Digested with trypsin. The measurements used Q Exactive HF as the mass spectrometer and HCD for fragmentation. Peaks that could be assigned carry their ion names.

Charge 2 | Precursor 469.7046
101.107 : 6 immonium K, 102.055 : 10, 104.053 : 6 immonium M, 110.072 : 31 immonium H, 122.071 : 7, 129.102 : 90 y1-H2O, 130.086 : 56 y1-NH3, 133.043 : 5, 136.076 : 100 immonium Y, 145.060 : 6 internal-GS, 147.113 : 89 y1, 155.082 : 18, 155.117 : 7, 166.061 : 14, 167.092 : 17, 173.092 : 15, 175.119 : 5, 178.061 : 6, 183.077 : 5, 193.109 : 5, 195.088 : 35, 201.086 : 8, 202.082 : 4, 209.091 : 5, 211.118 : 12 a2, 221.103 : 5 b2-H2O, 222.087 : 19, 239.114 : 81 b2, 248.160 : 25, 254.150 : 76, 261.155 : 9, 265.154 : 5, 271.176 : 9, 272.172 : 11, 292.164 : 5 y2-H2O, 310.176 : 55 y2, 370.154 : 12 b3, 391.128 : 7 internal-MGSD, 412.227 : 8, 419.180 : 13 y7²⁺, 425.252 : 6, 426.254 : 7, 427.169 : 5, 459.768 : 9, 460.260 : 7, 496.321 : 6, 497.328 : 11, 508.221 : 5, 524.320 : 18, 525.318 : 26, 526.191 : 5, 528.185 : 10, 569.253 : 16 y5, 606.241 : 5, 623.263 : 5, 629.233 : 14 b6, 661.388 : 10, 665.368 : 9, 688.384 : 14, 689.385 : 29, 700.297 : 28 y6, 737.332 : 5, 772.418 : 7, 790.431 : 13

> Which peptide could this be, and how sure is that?
THMGSDYK
Estimated probability: 99%

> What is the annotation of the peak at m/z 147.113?
For m/z 147.113, the assignment is y1: the last residue (K), charge 1+.